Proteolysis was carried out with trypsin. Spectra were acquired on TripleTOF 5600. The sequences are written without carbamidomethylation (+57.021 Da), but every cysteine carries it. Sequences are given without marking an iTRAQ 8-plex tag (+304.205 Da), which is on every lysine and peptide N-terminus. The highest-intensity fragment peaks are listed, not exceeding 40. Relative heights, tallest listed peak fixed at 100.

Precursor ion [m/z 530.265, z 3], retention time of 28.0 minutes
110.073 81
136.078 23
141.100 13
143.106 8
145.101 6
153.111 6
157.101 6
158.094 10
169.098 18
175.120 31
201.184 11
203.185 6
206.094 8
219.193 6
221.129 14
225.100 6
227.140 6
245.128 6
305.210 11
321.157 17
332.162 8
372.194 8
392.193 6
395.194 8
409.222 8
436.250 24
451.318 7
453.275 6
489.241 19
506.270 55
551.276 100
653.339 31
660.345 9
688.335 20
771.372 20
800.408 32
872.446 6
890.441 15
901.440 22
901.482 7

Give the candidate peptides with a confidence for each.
{"MDHTFFPAYR": "99%"}

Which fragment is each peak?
[(175.120, "y1"), (409.222, "y3"), (506.270, "y4"), (653.339, "y5"), (800.408, "y6"), (901.440, "y7"), (436.250, "b1"), (551.276, "b2"), (688.335, "b3"), (395.194, "b4(2+)"), (158.094, "y1-NH3"), (321.157, "y2-NH3"), (392.193, "y3-NH3"), (489.241, "y4-NH3"), (245.128, "y4-NH3(2+)"), (771.372, "b4-H2O"), (660.345, "a3"), (141.100, "internal-PA-CO"), (169.098, "internal-PA"), (110.073, "imm H"), (136.078, "imm Y"), (305.210, "whole tag")]

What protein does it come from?
Xanthine dehydrogenase/oxidase (XDH, Q9MYW6), residues 383 to 392.

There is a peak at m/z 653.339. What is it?
Assignment for m/z 653.339: y5, i.e. the last 5 residues (FPAYR), charge 1+.

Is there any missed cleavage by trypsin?
No site was missed.